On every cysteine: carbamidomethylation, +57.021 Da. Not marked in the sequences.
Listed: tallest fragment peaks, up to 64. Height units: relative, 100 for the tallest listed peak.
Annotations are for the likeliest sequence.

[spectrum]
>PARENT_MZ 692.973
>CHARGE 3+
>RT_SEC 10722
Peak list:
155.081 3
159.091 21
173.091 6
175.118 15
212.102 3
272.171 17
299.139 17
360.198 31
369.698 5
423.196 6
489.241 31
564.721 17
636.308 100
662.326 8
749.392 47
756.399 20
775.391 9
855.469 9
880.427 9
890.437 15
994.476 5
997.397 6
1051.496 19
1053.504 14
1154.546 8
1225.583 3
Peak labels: {"175.12": "y1+ +R", "360.20": "y3+ +GQ", "489.24": "y4+ +E", "636.31": "y5+ +F", "749.39": "y6+ +L", "880.43": "y7+ +M", "994.48": "y8+ +N", "1051.50": "y9+ +G", "173.09": "a2+", "155.08": "int(PG)", "212.10": "int(PN)", "423.20": "int(PGGPN)", "159.09": "imm(W)"}
Rank 1: EAPGGPNCGWGNMLFEGQR
Chance of being right: 0.90
Modified residues: only the fixed ones | Formula: C88H129N27O28S2 | Intensity explained: 67% | Cleavages seen: 8 of 18 | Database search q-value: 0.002 | Protein match: DUF3015 domain-containing protein (PP_0679, Q88Q19) | Residues: 29-47 | Taxon: Pseudomonas putida | Precursor neutral mass: 2075.897 Da | Termini: one end was not made by the enzyme

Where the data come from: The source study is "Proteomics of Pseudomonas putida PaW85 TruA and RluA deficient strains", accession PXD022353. Organism: Pseudomonas putida KT2440. Conditions of this sample: strain: PaW85 (KT2440 isogenic); material: whole cells; genotype: wild type; medium: M9 glucose + casamino acids; time: mid-log phase. The proteins had been digested by trypsin. Instrument: LTQ Orbitrap XL.